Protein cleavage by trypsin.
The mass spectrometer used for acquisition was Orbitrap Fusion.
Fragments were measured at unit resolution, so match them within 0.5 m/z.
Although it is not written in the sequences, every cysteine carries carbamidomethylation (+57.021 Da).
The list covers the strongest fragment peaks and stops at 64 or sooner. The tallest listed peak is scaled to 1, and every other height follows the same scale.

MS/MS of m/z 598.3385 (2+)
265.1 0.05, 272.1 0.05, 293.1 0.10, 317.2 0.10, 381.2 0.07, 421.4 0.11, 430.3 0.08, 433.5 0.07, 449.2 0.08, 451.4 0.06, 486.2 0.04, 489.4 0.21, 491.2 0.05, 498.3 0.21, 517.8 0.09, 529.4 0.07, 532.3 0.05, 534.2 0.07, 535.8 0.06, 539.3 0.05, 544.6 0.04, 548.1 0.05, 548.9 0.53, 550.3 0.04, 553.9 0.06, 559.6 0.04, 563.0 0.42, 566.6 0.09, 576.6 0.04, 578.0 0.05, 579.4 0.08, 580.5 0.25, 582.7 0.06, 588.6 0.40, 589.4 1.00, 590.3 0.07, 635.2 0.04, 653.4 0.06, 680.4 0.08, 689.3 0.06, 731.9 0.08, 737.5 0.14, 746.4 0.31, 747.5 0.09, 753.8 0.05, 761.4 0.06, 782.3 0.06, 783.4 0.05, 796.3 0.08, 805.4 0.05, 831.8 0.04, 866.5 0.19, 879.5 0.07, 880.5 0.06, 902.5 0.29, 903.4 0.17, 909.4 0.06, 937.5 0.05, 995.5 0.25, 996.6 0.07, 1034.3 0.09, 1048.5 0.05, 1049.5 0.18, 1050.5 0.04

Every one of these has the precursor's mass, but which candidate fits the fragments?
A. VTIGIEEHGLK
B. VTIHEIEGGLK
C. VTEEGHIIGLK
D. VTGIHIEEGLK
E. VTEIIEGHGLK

C, sequence VTEEGHIIGLK. Matching the b and y ions to the spectrum gives 6 for A, 8 for B, 13 for C, 6 for D and 9 for E.

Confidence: 0.99
Explained peaks:
317.2: y3
430.3: y4
489.4: y9-H2O++
498.3: y9++ or b5-H2O
548.9: y10++
589.4: parent-H2O++
635.2: b6-H2O
653.4: b6
680.4: y6
737.5: y7
866.5: y8
879.5: b8
995.5: y9
996.6: y9 isotope
1049.5: b10
1050.5: b10 isotope